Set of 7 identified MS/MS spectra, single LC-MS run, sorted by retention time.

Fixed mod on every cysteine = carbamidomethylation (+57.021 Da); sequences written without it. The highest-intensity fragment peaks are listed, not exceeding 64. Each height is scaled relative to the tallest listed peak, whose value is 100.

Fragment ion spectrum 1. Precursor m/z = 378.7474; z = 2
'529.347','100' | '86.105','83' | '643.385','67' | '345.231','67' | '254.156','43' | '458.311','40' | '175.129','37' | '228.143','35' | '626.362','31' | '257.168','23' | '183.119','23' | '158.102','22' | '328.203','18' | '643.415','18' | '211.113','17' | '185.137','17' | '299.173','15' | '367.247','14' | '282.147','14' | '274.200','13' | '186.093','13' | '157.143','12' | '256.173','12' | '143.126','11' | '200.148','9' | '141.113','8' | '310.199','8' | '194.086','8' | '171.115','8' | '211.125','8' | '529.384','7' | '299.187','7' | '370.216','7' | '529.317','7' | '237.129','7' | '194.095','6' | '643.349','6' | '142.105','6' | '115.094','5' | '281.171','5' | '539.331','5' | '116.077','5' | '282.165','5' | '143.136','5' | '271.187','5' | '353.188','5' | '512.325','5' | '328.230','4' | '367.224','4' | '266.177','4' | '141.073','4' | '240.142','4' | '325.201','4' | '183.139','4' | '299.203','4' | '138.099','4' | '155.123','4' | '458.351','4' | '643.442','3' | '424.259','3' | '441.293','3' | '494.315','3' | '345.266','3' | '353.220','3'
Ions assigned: 345.231 (y3) | 458.311 (y4) | 529.347 (y5) | 643.385 (y6) | 299.173 (b3) | 328.203 (y3-17) | 512.325 (y5-17) | 626.362 (y6-17) | 211.113 (b2-17) | 282.147 (b3-17)
Assignment: LNALAVR, 95%
Error: +19.6 ppm | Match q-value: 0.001

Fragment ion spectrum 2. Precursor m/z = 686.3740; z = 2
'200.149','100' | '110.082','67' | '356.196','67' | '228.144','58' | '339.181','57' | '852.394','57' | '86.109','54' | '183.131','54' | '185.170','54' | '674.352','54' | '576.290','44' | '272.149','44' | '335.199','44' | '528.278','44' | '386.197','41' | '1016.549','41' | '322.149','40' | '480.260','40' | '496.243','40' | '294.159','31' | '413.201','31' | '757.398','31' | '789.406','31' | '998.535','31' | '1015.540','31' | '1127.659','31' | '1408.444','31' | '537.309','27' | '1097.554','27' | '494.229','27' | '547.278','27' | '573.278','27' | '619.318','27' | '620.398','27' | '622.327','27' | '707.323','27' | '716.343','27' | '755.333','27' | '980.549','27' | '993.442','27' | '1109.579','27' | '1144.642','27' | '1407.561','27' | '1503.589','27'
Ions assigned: 537.309 (y4) | 674.352 (y5) | 1016.549 (y8) | 1144.642 (y9) | 356.196 (b3) | 1097.554 (b9) | 757.398 (y6-18) | 998.535 (y8-18)
Assignment: NLQLQTHFDKK, 90%
Error: +2.0 ppm | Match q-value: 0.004

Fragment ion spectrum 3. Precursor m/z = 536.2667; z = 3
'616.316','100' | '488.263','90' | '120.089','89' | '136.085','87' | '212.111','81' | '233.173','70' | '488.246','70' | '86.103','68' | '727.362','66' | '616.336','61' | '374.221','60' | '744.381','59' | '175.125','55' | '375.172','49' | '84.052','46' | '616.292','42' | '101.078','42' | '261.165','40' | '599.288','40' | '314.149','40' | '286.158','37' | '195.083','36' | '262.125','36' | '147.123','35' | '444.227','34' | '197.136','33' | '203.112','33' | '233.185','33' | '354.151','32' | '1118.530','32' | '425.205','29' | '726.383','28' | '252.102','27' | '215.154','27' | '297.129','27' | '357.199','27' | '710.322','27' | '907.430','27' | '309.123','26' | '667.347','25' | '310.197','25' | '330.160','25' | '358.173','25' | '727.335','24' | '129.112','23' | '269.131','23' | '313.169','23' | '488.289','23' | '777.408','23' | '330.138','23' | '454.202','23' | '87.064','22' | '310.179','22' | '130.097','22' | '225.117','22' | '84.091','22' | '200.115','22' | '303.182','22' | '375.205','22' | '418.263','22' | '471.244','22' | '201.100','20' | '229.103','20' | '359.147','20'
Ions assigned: 303.182 (y2) | 374.221 (y3) | 488.263 (y4) | 616.316 (y5) | 744.381 (y6) | 907.430 (y7) | 1118.530 (y9) | 261.165 (b2) | 375.205 (b3) | 286.158 (y2-17) | 599.288 (y5-17) | 727.362 (y6-17) | 357.199 (b3-18) | 358.173 (b3-17) | 471.244 (b4-18) | 314.149 (int QNA) | 375.172 (int PNY)
Assignment: LFNNPNYQQNAQR, 99%
Error: +8.4 ppm | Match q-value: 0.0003

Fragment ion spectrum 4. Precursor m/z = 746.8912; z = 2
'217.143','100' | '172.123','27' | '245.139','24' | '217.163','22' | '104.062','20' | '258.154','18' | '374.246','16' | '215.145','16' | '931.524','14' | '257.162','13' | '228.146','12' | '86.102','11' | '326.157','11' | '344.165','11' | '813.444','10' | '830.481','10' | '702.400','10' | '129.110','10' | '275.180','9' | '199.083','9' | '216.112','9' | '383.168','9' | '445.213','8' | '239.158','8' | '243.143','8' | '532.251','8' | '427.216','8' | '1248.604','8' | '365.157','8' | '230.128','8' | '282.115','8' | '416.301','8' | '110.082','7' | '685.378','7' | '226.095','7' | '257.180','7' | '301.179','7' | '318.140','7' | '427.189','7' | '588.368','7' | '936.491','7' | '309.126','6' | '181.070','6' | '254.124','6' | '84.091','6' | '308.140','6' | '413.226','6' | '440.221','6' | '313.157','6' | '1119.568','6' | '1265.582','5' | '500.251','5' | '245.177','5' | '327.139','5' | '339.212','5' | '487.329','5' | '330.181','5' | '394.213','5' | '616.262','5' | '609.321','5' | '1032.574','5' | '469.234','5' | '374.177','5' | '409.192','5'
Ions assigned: 374.246 (y3) | 487.329 (y4) | 588.368 (y5) | 830.481 (y7) | 931.524 (y8) | 1032.574 (y9) | 374.177 (b3) | 257.162 (y2-18) | 685.378 (y6-17) | 813.444 (y7-17)
Assignment: MLESTTQNTLVQK, 90%
Error: +5.1 ppm | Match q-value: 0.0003

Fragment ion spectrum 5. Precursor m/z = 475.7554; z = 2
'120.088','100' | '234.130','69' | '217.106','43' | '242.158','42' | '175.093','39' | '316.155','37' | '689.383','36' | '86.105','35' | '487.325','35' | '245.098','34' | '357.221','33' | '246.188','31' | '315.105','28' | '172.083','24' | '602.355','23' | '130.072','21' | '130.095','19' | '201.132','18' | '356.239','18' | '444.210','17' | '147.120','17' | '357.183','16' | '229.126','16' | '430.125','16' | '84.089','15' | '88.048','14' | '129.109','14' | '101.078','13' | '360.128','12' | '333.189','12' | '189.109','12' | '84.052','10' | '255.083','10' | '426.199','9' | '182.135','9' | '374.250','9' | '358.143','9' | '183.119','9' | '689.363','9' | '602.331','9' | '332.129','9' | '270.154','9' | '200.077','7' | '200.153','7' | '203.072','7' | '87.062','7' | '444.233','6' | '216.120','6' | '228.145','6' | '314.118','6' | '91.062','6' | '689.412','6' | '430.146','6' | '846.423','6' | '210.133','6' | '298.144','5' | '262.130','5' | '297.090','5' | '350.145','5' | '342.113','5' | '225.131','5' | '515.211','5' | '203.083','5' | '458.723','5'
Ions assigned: 487.325 (y4) | 602.355 (y5) | 689.383 (y6) | 332.129 (b3-17)
Assignment: NFSDLQVK, 90%
Error: +9.8 ppm | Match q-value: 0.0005

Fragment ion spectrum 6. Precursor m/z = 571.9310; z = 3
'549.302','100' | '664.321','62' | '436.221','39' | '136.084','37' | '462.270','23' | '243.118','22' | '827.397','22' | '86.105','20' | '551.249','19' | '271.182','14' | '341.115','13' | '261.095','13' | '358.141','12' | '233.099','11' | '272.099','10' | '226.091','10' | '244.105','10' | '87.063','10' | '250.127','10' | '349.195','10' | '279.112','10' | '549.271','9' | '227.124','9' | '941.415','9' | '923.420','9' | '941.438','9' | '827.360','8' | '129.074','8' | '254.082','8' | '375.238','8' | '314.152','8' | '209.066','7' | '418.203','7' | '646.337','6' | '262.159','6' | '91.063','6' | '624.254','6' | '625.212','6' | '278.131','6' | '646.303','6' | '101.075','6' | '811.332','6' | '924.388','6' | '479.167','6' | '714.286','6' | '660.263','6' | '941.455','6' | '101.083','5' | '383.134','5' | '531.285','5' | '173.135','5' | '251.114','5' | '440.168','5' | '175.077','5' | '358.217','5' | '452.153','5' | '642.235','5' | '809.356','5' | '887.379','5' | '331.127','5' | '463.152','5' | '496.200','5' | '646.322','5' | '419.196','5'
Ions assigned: 375.238 (y3) | 462.270 (y4) | 549.302 (y5) | 827.397 (y7) | 941.438 (y8) | 660.263 (b7) | 646.322 (y6-18) | 923.420 (y8-18) | 331.127 (int QDS)
Assignment: GANQDSSINYDSSSRL, 90%
Error: +6.4 ppm | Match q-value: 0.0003

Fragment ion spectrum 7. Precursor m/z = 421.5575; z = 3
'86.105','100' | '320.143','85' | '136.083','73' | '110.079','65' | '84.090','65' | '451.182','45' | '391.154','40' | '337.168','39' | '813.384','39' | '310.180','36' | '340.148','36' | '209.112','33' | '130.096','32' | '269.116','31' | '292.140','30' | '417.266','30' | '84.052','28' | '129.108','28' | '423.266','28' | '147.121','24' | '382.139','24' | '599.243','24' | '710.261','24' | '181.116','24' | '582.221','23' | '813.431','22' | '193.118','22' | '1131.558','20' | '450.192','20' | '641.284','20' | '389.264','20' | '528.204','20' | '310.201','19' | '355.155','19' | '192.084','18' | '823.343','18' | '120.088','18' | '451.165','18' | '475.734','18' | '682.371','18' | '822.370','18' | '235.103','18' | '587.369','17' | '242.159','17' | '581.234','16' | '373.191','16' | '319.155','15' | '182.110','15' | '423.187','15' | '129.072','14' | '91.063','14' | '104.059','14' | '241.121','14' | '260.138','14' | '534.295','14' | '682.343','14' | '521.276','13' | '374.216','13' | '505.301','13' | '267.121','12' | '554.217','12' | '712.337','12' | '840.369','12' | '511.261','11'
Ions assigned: 310.180 (y2) | 423.266 (y3) | 682.371 (y5) | 813.384 (y6) | 475.734 (y7(2+)) | 511.261 (y8(2+)) | 712.337 (b6) | 840.369 (b7) | 534.295 (y4-17) | 822.370 (b7-18) | 823.343 (b7-17)
Assignment: LQAHMMQLYK, 90%
Error: +15.4 ppm | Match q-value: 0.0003

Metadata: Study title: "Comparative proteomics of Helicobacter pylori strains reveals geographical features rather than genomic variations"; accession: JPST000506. Sample conditions: organism: Helicobacter pylori. Protein cleavage by trypsin.